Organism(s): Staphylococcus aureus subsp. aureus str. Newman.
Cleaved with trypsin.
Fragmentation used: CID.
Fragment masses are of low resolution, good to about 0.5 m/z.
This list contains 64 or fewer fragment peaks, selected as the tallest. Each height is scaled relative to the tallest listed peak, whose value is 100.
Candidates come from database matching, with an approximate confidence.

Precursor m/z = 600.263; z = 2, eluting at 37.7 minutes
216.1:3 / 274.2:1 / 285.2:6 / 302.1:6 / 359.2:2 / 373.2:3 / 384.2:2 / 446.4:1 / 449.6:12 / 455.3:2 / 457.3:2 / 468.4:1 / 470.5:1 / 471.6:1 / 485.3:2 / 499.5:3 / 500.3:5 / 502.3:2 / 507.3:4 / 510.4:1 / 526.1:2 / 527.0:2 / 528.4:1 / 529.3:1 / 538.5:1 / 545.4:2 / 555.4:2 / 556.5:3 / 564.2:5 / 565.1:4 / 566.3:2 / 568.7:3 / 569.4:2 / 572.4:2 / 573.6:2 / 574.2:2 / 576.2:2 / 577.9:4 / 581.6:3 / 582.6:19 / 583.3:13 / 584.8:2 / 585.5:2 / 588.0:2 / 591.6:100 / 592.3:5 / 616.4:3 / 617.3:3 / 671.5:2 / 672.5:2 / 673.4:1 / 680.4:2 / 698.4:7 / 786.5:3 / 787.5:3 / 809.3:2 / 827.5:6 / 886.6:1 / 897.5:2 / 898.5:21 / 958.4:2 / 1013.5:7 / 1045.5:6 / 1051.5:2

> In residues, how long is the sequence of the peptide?
Residues: 9.

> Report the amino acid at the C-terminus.
K, that is, lysine.

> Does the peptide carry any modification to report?
Yes, the following: a heavy SILAC label on K9.

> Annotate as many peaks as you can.
698.4 y(5) | 827.5 y(6) +E | 898.5 y(7) +A | 449.6 y(7)++ | 1013.5 y(8) +D | 507.3 y(8)++ | 302.1 b(2) +WD | 373.2 b(3) +A | 617.3 b(5) +ED | 1045.5 b(8) +QYH | 680.4 y(5)-H2O | 591.6 prec-H2O++

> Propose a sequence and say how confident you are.
  WDAEDQYHK(+8.01) 0.99

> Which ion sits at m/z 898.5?
The identity of the m/z 898.5 peak is y(7): the last 7 residues (AEDQYHK), charge 1+.

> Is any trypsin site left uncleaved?
Missed sites: 0.

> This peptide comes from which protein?
Isoleucine--tRNA ligase (ileS, A6QG93), residues 31 to 39.